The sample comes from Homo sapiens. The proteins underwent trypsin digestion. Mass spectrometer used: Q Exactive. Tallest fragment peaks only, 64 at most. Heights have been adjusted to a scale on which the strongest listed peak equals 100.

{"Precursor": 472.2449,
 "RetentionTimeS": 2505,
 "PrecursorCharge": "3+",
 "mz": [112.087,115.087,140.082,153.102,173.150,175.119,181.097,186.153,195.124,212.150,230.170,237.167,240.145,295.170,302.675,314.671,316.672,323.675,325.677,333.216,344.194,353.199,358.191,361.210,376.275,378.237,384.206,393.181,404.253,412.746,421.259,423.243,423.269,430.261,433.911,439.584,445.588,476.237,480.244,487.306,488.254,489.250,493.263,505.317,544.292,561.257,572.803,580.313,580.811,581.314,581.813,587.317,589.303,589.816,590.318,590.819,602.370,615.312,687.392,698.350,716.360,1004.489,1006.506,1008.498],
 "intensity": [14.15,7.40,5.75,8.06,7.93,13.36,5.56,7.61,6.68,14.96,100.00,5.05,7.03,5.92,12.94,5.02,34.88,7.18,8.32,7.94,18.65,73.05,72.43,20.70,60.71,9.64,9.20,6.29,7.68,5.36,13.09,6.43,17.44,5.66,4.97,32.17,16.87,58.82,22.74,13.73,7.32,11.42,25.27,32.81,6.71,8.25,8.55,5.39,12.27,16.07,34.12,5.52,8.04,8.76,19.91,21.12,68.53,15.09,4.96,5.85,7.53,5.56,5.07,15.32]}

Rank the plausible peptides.
[+229.1629]-MDRT[+79.9663]PEK[+229.1629] - confident

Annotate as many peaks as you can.
- 112.087: imm(R-NH3)
- 230.170: tag ion
- 316.672: b3(2+)
- 333.216: a1
- 358.191: b4-H3PO4(2+)
- 361.210: b1
- 376.275: y1
- 421.259: y5-H3PO4(2+)
- 439.584: parent-H3PO4(3+)
- 476.237: b2
- 487.306: y2-H2O
- 505.317: y2
- 602.370: y3
- 615.312: b3-NH3

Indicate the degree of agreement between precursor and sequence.
The calculated m/z comes out at 472.2437, for an error of +2.5 ppm.

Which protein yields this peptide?
Breast cancer anti-estrogen resistance protein 3 (BCAR3, O75815), residues 127 to 133; number of other genes with the same peptide: 1.

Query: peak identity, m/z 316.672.
The signal at m/z 316.672 corresponds to b3(2+), namely the first 3 residues (MDR), charge 2+.

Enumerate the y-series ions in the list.
y1, y2 and y3.